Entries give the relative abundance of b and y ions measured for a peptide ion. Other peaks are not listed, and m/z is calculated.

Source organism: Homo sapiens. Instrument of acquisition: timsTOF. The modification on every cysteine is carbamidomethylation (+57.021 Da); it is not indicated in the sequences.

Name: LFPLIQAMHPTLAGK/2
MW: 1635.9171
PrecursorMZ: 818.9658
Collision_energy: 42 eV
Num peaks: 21
261.160 26 b2
275.171 16 y3
358.213 34 b3
388.255 24 y4
471.297 59 b4
489.303 22 y5
584.381 47 b5
586.356 100 y6
712.439 14 b6
723.415 39 y7
783.476 25 b7
854.455 71 y8
914.517 8 b8
925.492 21 y9
1051.576 19 b9
1053.551 66 y10
1166.635 53 y11
1249.676 11 b11
1279.719 10 y12
1362.760 13 b12
1376.772 13 y13

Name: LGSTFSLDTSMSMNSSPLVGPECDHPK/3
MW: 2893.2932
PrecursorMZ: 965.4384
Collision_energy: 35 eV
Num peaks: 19
506.261 30 b5
624.806 56 y11++
668.322 92 y12++
706.377 63 b7
711.838 97 y13++
834.379 42 y15++
882.377 33 y7
939.399 45 y8
1009.484 52 b10
1037.456 100 y19++
1038.467 45 y9
1094.969 42 y20++
1151.511 26 y21++
1151.551 30 y10
1195.027 47 y22++
1227.556 52 b12
1248.604 20 y11
1268.561 99 y23++
1646.704 35 b16

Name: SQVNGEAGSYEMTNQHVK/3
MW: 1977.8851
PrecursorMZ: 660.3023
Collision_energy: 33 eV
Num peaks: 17
429.209 55 b4
486.231 89 b5
493.740 57 y8++
511.299 49 y4
625.342 46 y5
682.817 58 y12++
686.310 38 b7
726.389 71 y6
743.332 49 b8
775.849 100 y14++
857.430 31 y7
882.404 99 y16++
986.472 46 y8
1149.536 66 y9
1236.568 89 y10
1293.589 62 y11
1364.626 38 y12

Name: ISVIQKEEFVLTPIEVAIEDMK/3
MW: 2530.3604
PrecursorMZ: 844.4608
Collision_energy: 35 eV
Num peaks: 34
278.153 23 y2
393.180 31 y3
413.276 24 b4
522.223 25 y4
537.795 48 b9++
541.334 17 b5
572.800 68 y10++
587.329 100 b10++
623.323 35 y11++
635.307 11 y5
643.871 79 b11++
679.865 11 y12++
694.395 54 b12++
706.344 16 y6
729.400 30 y13++
798.472 18 b7
799.464 39 b14++
805.412 26 y7
863.985 16 b15++
867.455 13 y15++
927.515 22 b8
934.455 31 y8
1047.539 23 y9
1074.583 11 b9
1116.595 34 y19++
1127.615 9 b20++
1144.592 24 y10
1166.129 18 y20++
1173.651 20 b10
1245.640 13 y11
1286.735 18 b11
1358.724 14 y12
1387.783 15 b12
1457.792 24 y13

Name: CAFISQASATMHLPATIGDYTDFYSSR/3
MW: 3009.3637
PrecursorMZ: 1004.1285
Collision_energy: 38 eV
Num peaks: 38
232.075 20 b2
379.143 30 b3
492.228 67 b4
512.246 30 y4
579.260 20 b5
653.289 73 b12++
659.315 26 y5
707.318 23 b6
709.831 35 b13++
712.820 42 y12++
774.342 26 y6
778.355 100 b7
796.865 35 y14++
844.400 35 b16++
853.407 24 y15++
865.387 26 b8
875.389 23 y7
900.942 39 b17++
921.936 39 y16++
929.453 34 b18++
987.457 58 y17++
1037.981 19 y18++
1038.453 30 y8
1068.498 26 b20++
1073.499 29 y19++
1117.015 23 y20++
1119.022 57 b21++
1152.534 21 y21++
1176.535 20 b22++
1210.501 25 y10
1216.563 57 y22++
1250.070 13 b23++
1260.079 50 y23++
1316.621 48 y24++
1323.585 13 y11
1375.117 21 b25++
1390.155 57 y25++
1424.633 19 y12

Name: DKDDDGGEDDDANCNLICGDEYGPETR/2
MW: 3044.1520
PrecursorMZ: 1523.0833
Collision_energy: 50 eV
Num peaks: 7
589.210 43 b5
851.389 100 y7
947.322 36 b9
1062.349 29 b10
1177.376 64 b11
1362.456 46 b13
1523.679 43 y13

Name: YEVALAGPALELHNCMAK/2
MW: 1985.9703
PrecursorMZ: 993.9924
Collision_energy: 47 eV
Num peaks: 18
293.113 88 b2
392.182 84 b3
463.219 100 b4
509.221 60 y4
576.303 44 b5
623.264 35 y5
647.340 82 b6
704.361 54 b7
760.323 55 y6
873.407 25 y7
1002.450 25 y8
1114.578 35 b11
1115.534 34 y9
1227.662 99 b12
1283.624 32 y11
1340.645 27 y12
1411.682 32 y13
1524.766 21 y14

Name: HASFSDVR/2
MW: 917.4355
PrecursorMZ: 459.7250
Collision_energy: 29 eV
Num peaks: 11
209.103 14 b2
274.187 42 y2
296.135 15 b3
389.214 12 y3
476.246 31 y4
530.236 16 b5
623.315 13 y5
645.263 29 b6
710.347 54 y6
744.331 7 b7
781.384 100 y7

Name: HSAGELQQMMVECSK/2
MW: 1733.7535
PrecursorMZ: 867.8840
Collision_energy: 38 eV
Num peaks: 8
482.199 53 b5
523.218 91 y4
595.283 100 b6
622.286 46 y5
723.342 86 b7
851.401 57 b8
982.441 51 b9
1253.569 36 y10

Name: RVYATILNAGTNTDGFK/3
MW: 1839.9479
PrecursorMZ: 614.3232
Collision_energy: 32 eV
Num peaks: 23
294.181 11 y2
351.203 7 y3
409.250 15 b7++
419.240 5 b3
466.230 11 y4
490.277 10 b4
501.790 13 b9++
512.738 9 y10++
567.277 7 y5
569.280 17 y11++
591.325 23 b5
625.822 12 y12++
681.320 28 y6
688.370 6 b13++
704.409 100 b6
782.368 16 y7
817.493 24 b7
839.389 56 y8
910.427 18 y9
931.536 8 b8
1002.573 7 b9
1024.469 56 y10
1137.553 11 y11

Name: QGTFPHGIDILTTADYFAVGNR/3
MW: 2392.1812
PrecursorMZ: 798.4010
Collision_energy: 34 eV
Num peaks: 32
289.162 54 y2
346.183 41 y3
413.714 51 y7++
445.252 63 y4
477.227 55 b9++
516.289 68 y5
531.256 29 b5
533.769 78 b10++
590.311 46 b11++
607.794 33 y11++
640.835 52 b12++
663.357 100 y6
664.336 43 y12++
691.359 33 b13++
784.391 81 b15++
826.421 16 y7
865.923 43 b16++
939.457 40 b17++
941.448 78 y8
953.448 64 b9
974.976 42 b18++
980.500 43 y18++
1012.485 31 y9
1024.510 40 b19++
1066.532 20 b10
1110.042 23 b21++
1113.532 30 y10
1179.616 35 b11
1214.580 27 y11
1280.663 27 b12
1452.748 33 b14
1567.775 21 b15

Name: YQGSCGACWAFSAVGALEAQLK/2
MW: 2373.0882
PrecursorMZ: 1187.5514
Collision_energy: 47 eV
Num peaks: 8
588.335 57 y5
596.213 100 b5
829.478 27 y8
884.303 60 b8
928.546 55 y9
1086.615 63 y11
1288.487 61 b11
1304.721 21 y13

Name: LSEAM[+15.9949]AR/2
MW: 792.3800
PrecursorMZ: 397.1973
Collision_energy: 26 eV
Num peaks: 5
246.156 87 y2
393.191 100 y3
464.229 34 y4
593.271 40 y5
680.303 28 y6

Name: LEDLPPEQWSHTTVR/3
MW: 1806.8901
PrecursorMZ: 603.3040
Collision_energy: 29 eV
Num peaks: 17
243.134 17 b2
358.161 13 b3
471.245 10 b4
568.298 7 b5
572.281 12 y9++
613.342 7 y5
620.807 34 y10++
669.333 100 y11++
700.374 7 y6
725.875 21 y12++
783.389 26 y13++
847.910 8 y14++
886.453 7 y7
1014.512 6 y8
1143.554 4 y9
1240.607 4 y10
1337.660 7 y11